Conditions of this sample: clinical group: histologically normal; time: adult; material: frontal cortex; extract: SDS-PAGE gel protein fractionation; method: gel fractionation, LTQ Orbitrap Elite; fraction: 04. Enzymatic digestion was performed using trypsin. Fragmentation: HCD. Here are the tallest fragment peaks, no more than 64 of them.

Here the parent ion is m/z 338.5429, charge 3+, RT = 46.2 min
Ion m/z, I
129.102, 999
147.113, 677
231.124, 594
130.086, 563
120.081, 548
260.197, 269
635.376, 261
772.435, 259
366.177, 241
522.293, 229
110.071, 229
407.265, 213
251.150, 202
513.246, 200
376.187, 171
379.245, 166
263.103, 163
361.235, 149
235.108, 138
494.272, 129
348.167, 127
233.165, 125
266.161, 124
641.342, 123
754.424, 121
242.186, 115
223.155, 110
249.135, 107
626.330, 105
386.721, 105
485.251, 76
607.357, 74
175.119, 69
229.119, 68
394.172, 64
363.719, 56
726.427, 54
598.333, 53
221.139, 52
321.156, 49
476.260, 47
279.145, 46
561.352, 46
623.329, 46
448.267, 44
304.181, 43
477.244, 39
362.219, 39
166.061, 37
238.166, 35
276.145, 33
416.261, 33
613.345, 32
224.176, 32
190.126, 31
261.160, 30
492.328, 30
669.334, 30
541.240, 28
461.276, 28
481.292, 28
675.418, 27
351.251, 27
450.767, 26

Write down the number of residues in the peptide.
The peptide has 8 residues.

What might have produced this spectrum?
1. LKHLDFLK (almost certain, 98%)

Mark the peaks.
y1-H2O 129.102, y1 147.113, y1-NH3 130.086, imm. F 120.081, y2 260.197, y5 635.376, y6 772.435, int(HLD) 366.177, y4 522.293, imm. H 110.071, y3 407.265, int(HL) 251.150, int(HLDF) 513.246, int(LDF) 376.187, b3 379.245, int(DF) 263.103, b3-H2O 361.235, int(DF-CO) 235.108, int(KHLD) 494.272, int(FL-CO) 233.165, int(KH) 266.161, b6 754.424, b2 242.186, int(HL-CO) 223.155, y6^2+ 386.721, b5 607.357, int(LD) 229.119, a6 726.427, b5^2+ 304.181, b3-NH3 362.219, int(KH-CO) 238.166, b2-H2O 224.176, b3^2+ 190.126, int(FL) 261.160, b4 492.328, a3 351.251, y7^2+ 450.767

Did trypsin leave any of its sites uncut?
1 left uncut: after K2.

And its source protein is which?
Microtubule-associated protein 1B (MAP1B, P46821), residues 505 to 512 (not unique: other genes encoding it, 1).